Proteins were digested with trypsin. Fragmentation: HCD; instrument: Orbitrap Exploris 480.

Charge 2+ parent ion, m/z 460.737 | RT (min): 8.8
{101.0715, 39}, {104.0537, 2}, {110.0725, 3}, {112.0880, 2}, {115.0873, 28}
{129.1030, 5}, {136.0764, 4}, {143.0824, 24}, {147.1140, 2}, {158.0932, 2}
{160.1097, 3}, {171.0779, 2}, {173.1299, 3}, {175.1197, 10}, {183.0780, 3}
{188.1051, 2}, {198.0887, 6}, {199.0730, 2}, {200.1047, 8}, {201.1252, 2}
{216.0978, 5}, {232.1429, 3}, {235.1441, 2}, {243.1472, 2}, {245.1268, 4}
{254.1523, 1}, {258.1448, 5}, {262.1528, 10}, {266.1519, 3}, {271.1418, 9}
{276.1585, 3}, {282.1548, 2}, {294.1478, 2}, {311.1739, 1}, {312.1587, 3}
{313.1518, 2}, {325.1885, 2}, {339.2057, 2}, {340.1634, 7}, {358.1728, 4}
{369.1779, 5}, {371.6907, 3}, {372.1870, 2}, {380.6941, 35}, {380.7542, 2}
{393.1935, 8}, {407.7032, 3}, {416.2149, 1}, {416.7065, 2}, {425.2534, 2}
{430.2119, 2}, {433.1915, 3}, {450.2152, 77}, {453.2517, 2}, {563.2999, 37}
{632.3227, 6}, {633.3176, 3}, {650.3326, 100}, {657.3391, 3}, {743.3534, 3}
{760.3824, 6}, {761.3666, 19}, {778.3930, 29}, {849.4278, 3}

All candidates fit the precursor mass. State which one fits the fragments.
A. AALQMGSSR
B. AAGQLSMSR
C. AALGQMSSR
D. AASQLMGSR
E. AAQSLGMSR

Candidate E.

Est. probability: 99%
Interpreted peaks: 175.1197 = y1+ | 262.1528 = y2+ | 393.1935 = y3+ | 450.2152 = y4+ | 563.2999 = y5+ | 282.1548 = y5++ | 650.3326 = y6+ | 778.3930 = y7+ | 849.4278 = y8+ | 143.0824 = b2+ | 271.1418 = b3+ | 358.1728 = b4+ | 158.0932 = y1-NH3+ | 245.1268 = y2-NH3+ | 433.1915 = y4-NH3+ | 632.3227 = y6-H2O+ | 760.3824 = y7-H2O+ | 761.3666 = y7-NH3+ | 380.6941 = y7-H2O++ | 416.2149 = y8-H2O++ | 416.7065 = y8-NH3++ | 340.1634 = b4-H2O+ | 453.2517 = b5-H2O+ | 115.0873 = a2+ | 243.1472 = a3+ | 173.1299 = SL-CO internal | 188.1051 = QS-CO internal | 198.0887 = QS-H2O internal | 200.1047 = AQ internal | 201.1252 = SL internal | 216.0978 = QS internal | 258.1448 = SLG internal | 101.0715 = imm. Q | 104.0537 = imm. M | 112.0880 = imm. R-NH3